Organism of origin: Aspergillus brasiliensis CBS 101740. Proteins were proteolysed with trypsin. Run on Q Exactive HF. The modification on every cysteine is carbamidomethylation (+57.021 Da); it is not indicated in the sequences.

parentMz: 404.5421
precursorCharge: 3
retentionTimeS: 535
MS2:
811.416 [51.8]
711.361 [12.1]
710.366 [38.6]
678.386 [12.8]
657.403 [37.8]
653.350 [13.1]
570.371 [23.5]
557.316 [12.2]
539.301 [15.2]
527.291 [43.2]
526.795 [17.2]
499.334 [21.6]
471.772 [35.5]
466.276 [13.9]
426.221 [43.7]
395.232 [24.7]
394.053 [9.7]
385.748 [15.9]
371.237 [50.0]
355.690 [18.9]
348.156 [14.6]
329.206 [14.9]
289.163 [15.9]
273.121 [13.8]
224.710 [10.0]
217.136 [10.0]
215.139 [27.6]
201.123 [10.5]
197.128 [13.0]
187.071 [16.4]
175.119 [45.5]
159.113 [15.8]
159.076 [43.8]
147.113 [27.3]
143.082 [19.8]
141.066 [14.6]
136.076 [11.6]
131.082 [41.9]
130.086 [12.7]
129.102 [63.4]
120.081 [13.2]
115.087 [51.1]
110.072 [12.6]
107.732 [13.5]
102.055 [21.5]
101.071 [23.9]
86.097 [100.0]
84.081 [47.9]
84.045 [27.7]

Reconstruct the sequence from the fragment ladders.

Precursor: m/z 404.5421; charge: 3+; neutral mass: 1210.604 Da.

y fragments, read from the C-terminus, starting with one water and one proton (19.018):
y1 175.119: +156.101 = R
y2 289.163: +114.044 = N
y3 426.221: +137.058 = H
y4 539.301: +113.080 = L/I
y5 653.350: +114.049 = N
y6 710.366: +57.016 = G
y7 811.416: +101.050 = T
From the last y ion to the intact peptide (MH+): 400.20 = a gap, left open

Reading, N- to C-terminus: <400.20>TGNLHNR (unresolved stretches are given as masses). Each L may be isoleucine.

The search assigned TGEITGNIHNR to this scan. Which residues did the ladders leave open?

400.20 = TGEI (calculated 400.196)
Total: 1210.605 Da calculated, 1210.604 Da from the precursor.

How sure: 99%
Matched peaks: y1 = 175.119, y2 = 289.163, y3 = 426.221, y4 = 539.301, y5 = 653.350, y6 = 710.366, y6++ = 355.690, y7 = 811.416, b2 = 159.076, b2-H2O = 141.066, a2 = 131.082, internal TGN = 273.121, imm E-H2O = 84.045, imm L/I = 86.097, imm E = 102.055, imm H = 110.072
Looks chimeric with: AAQGDLSAKPVR, charge 3, m/z 404.89; its peaks: b2 = 143.082, y3 = 371.237, y4 = 499.334, y5 = 570.371, y6 = 657.403